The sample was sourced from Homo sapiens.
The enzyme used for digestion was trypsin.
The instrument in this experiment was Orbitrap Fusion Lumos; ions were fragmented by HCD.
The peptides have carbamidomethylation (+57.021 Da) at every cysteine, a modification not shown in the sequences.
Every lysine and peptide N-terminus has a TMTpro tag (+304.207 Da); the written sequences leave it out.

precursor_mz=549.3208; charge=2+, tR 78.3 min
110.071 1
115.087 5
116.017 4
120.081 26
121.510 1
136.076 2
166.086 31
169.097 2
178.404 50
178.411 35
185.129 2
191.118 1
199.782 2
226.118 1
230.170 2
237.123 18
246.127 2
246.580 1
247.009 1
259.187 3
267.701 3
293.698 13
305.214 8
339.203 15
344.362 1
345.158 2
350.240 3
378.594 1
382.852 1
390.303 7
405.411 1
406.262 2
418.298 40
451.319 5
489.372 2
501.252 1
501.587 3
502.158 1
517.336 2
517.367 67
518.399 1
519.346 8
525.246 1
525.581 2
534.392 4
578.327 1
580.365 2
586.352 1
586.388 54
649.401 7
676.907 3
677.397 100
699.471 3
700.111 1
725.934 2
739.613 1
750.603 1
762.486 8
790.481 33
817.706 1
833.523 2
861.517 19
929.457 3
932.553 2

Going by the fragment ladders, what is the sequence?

Precursor at m/z 549.3208 and 2+, hence neutral mass 1096.627 Da.

b ladder as read from the N-terminus, with a proton (1.007) as the base:
b1 418.298: +417.291 = L/I with the terminal +304.21
b2 517.367: +99.069 = V
b3 677.397: +160.030 = C(+57.02)
b4 790.481: +113.084 = L/I
b5 861.517: +71.036 = A
b6 932.553: +71.036 = A
From the last b ion to the whole peptide (MH+ - H2O): 147.07 = F

The spectrum matches LVCLAAF, whose calculated mass is 1096.628 Da. The masses do not tell L from I, so that choice is not read from the ladders.

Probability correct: 0.98
Assignments:
- immonium F, 120.081
- y1, 166.086
- internal LA, 185.129
- y2, 237.123
- whole tag, 305.214
- internal CLA, 345.158
- a1, 390.303
- b1, 418.298
- a2, 489.372
- b2, 517.367
- a3, 649.401
- b3, 677.397
- a4, 762.486
- b4, 790.481
- a5, 833.523
- b5, 861.517
- b6, 932.553